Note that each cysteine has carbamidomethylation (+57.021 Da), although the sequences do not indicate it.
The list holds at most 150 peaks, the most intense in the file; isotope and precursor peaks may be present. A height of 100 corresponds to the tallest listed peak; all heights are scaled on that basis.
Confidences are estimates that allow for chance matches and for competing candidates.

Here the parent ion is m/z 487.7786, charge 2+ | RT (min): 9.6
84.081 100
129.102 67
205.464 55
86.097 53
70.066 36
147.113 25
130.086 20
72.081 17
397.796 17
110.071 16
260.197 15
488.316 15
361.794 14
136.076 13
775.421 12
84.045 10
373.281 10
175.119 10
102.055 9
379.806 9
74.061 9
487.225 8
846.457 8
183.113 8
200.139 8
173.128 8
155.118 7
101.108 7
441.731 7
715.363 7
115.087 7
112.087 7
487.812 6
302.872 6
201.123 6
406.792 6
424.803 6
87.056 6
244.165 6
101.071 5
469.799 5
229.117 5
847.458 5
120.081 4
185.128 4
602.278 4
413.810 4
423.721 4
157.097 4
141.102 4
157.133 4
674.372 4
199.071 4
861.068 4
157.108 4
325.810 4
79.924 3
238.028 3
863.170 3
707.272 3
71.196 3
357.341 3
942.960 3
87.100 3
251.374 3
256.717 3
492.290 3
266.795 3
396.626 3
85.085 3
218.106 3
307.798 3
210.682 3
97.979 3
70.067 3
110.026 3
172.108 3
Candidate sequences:
#1 KATADN[+0.9840]LIK	very likely
Modified residues: deamidation on N6
Theoretical neutral mass: 973.5444 Da
Mass error: -1.8 ppm
Cleavages seen: 6 of 8
Protein: Enoyl-CoA delta isomerase 1, mitochondrial (Eci1, P42125)
Location: 247-255
Protein's organism: Mus musculus
Assigned peaks:
147.11 → y1
260.20 → y2
373.28 → y3
674.37 → y6
775.42 → y7
846.46 → y8
200.14 → b2
602.28 → b6
715.36 → b7
129.10 → y1-H2O
130.09 → y1-NH3
183.11 → b2-NH3
101.11 → a1
74.06 → imm T
84.08 → imm K-NH3
86.10 → imm L/I
85.09 → imm K-NH3 13C
87.10 → imm L/I 13C
847.46 → y8 13C

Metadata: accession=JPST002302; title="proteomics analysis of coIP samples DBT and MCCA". The sample is from Mus musculus. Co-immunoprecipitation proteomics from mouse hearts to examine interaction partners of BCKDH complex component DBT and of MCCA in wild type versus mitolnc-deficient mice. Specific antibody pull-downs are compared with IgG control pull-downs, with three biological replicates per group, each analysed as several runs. Experimental condition: genotype: wild type; treatment: IgG control pull-down. Digest: trypsin. Run on Q Exactive, fragmented with HCD.